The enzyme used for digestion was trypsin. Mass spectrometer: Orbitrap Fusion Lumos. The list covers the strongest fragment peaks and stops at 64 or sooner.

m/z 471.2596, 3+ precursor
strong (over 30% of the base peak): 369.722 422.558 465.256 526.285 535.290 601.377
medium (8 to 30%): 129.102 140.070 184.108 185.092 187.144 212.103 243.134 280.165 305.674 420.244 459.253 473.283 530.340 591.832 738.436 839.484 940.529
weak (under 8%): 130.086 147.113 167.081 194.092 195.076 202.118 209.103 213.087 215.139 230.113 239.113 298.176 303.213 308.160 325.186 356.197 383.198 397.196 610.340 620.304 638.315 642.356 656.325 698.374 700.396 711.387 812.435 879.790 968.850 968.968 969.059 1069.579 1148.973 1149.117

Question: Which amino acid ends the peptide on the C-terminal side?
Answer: Residue: lysine (K).

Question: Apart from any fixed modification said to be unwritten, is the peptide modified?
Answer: No, none to report.

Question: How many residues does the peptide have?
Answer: Residues: 12.

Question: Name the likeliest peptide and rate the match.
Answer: QTIETTHANIRK
Probability correct: 0.99

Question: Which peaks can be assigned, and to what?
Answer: 129.102 [y1-H2O], 130.086 [y1-NH3], 147.113 [y1], 187.144 [int. TI-CO], 202.118 [a2], 209.103 [int. HA], 212.103 [b2-H2O], 213.087 [b2-NH3], 215.139 [int. TI], 230.113 [b2], 239.113 [int. TH], 243.134 [int. IE], 303.213 [y2], 325.186 [b3-H2O], 369.722 [y6^2+], 397.196 [b7-H2O^2+], 420.244 [y7^2+], 465.256 [precursor-H2O^3+], 526.285 [y9-H2O^2+], 530.340 [y4], 535.290 [y9^2+], 591.832 [y10^2+], 601.377 [y5], 642.356 [y11^2+], 656.325 [b6-H2O], 738.436 [y6], 839.484 [y7], 940.529 [y8], 1069.579 [y9]

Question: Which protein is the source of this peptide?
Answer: Ribosomal protein L5 (SS50377_19211, V6LLC9), residues 235 to 246.